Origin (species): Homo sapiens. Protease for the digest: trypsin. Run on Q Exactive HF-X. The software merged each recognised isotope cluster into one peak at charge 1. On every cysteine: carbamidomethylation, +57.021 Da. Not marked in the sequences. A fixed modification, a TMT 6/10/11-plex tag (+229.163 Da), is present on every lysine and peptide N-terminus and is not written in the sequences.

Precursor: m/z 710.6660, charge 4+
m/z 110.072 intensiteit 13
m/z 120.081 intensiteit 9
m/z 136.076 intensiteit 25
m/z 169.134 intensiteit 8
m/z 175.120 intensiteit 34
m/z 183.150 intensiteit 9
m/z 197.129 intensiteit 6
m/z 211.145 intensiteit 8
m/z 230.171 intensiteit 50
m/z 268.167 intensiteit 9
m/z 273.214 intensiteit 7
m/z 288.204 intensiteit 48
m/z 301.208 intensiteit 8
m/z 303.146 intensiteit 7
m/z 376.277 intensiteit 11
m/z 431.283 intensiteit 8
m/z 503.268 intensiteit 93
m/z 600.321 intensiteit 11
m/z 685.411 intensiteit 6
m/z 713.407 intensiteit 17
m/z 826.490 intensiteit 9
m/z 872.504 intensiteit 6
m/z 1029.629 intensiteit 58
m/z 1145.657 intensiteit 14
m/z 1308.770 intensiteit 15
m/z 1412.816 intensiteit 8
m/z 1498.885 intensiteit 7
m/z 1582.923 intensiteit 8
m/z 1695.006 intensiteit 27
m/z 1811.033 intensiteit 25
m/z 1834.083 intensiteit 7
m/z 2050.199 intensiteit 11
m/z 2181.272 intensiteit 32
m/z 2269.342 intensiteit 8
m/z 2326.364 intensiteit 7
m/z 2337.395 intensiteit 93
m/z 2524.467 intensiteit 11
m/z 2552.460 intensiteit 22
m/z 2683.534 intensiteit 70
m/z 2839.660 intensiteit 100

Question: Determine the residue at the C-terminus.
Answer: The residue is arginine (R).

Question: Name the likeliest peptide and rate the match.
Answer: ASDPILYRPVAVALDTKGPEIR (prob. 0.99)

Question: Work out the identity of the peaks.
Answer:
- Imm-Y, 136.08
- int(PV-CO), 169.13
- y1, 175.12
- int(PI-CO), 183.15
- int(PV), 197.13
- int(PI), 211.15
- tag ion, 230.17
- int(PVA), 268.17
- a1, 273.21
- y2, 288.20
- b1, 301.21
- b3, 503.27
- b4, 600.32
- a5, 685.41
- b5, 713.41
- b6, 826.49
- y7, 1029.63
- b8, 1145.66
- b11, 1412.82
- y12, 1498.89
- b13, 1582.92
- y14, 1695.01
- b15, 1811.03
- y15-NH3, 1834.08
- b17, 2269.34
- b18, 2326.36
- y19, 2337.40
- a20, 2524.47
- b20, 2552.46
- p, 2839.66

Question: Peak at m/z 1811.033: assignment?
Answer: Ion: b15. m/z: 1811.033. Corresponds to the first 15 residues (ASDPILYRPVAVALD), charge 1+.

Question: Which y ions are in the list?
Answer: y1, y2, y7, y12, y14 and y19.

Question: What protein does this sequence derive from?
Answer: Pyruvate kinase PKM (PKM, P14618), residues 99 to 120.

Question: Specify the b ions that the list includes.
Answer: b1, b3, b4, b5, b6, b8, b11, b13, b15, b17, b18 and b20.